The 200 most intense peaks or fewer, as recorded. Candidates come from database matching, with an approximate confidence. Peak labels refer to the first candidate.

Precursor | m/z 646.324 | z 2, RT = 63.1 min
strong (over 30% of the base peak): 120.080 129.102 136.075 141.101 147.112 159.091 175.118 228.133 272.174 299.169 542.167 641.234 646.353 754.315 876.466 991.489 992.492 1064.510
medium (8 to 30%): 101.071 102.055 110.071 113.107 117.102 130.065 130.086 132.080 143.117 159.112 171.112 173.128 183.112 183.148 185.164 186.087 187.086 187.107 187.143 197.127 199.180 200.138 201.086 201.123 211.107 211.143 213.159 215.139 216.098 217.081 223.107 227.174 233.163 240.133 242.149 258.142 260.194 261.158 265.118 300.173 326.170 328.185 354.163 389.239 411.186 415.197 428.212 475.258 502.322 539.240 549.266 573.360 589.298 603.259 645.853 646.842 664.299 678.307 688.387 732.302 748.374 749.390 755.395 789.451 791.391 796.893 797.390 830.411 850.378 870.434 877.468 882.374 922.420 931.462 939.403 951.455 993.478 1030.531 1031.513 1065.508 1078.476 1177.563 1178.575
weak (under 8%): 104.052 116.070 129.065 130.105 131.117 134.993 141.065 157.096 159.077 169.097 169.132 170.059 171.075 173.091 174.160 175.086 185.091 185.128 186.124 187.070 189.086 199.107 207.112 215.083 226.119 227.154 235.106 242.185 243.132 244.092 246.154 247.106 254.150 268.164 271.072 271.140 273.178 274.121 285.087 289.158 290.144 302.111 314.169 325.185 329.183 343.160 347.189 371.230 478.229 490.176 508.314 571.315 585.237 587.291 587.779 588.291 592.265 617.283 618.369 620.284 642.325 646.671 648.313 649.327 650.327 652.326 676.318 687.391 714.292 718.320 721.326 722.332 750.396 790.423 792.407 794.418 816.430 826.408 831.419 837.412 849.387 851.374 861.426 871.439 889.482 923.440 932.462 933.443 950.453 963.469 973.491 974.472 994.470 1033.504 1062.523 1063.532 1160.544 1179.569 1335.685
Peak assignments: y1 +K (147.112), y3 +AE (347.189), y4 +M (478.229), y5 +A (549.266), y6 +E (678.307), y7 +L (791.391), y10 +AAM (1064.510), b2 +VQ (228.133), b3 +A (299.169), y1-H2O (129.102), y1-NH3 (130.086), y2-H2O (258.142), y3-H2O (329.183), y11-H2O²⁺ (587.779), b2-NH3 (211.107), a2 (200.138), Imm-Q (101.071), Imm-E (102.055), Imm-M (104.052), y1-H2O+i (130.105), y10+i (1065.508)
Candidate: VQAAMLEAMAEK
Confidence in the match: fairly high, 90%
Close rivals: none close
Explained intensity: 16% | Cleavages seen: 8 of 11 | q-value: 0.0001 | Source protein: MoxR-related protein (VC_A0175, Q9KMZ1) | Protein positions: 113-124 | Taxon: Vibrio cholerae

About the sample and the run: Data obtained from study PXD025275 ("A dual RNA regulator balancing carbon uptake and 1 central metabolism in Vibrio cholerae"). Sample from Vibrio cholerae O1 biovar El Tor str. N16961. Recorded for this sample: material: cell lysate immunoprecipitate; genotype: wild type with SPA-tagged vcdP over-expression plasmid; treatment: anti-FLAG pull-down; medium: LB; time: mid-log phase. Peptides were produced with trypsin as the protease. How were the spectra acquired? On Q Exactive Plus, using HCD.